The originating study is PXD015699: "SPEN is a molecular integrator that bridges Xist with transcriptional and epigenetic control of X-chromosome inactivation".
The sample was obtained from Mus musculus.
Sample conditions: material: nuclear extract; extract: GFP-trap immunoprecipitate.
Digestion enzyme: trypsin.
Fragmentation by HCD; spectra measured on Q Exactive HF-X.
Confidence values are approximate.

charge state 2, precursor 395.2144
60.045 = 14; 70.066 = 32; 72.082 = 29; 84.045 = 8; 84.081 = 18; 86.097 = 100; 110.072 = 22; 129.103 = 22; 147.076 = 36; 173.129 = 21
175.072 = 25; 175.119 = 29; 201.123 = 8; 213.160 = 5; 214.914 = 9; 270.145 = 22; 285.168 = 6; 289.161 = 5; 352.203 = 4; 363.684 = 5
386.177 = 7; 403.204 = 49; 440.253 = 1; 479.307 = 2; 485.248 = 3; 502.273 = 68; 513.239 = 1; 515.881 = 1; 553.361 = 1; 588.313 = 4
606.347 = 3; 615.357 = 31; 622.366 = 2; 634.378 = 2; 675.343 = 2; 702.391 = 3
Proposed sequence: SSLVNNR (0.99)
Mods: none | Theoretical neutral mass: 788.4141 Da | Error: +0.2 ppm | Stretches of unproven order: none
Fragment assignments:
* 60.05 = a(1)
* 72.08 = Imm-V
* 86.10 = Imm-L/I
* 147.08 = a(2)
* 173.13 = internal SL-CO
* 175.07 = b(2)
* 175.12 = y(1)
* 201.12 = internal SL
* 213.16 = internal LV
* 270.15 = b(3)-H2O
* 289.16 = y(2)
* 386.18 = y(3)-NH3
* 403.20 = y(3)
* 485.25 = y(4)-NH3
* 502.27 = y(4)
* 615.36 = y(5)
* 702.39 = y(6)